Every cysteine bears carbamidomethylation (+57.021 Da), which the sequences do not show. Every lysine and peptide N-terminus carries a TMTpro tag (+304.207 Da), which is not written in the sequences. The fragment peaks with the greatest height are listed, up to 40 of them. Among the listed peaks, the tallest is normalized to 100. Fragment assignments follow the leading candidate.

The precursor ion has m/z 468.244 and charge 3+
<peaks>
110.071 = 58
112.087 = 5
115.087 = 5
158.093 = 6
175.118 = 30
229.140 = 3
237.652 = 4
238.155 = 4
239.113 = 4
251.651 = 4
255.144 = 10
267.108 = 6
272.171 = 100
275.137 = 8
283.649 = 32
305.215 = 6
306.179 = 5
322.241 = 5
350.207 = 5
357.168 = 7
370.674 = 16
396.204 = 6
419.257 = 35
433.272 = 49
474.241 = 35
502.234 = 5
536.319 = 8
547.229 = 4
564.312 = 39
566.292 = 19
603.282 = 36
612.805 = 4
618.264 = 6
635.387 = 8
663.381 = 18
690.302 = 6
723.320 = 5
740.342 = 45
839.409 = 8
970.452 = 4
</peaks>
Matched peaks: [(175.118, "y1 +R"), (474.241, "y4 +GNQ"), (603.282, "y5 +E"), (740.342, "y6 +H"), (370.674, "y6++"), (839.409, "y7 +V"), (970.452, "y8 +M"), (433.272, "b1 +Q"), (564.312, "b2 +M"), (663.381, "b3 +V"), (158.093, "y1-NH3"), (723.320, "y6-NH3"), (536.319, "a2"), (635.387, "a3"), (239.113, "internal HE-CO"), (267.108, "internal HE"), (110.071, "H immonium"), (112.087, "R-NH3 immonium"), (305.215, "intact tag")]
Matches:
1) QMVHEGNQR - 99%
Modified residues: only the fixed ones; Chemical formula: C51[13C]7H96N18[15N]2O18S; Calculated monoisotopic mass: 1401.7108 Da; Bond coverage: 6 of 8; Residues whose order the peaks leave open: G6-Q8

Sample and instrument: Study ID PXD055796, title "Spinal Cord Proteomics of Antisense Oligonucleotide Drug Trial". The specimen is from Homo sapiens. Recorded for this sample: run type: fraction series; material: spinal cord tissue; extract: high-pH reversed-phase peptide fraction; fraction: 54. Enzyme used for proteolysis: trypsin. Spectra were acquired by HCD fragmentation; the instrument was Orbitrap Astral.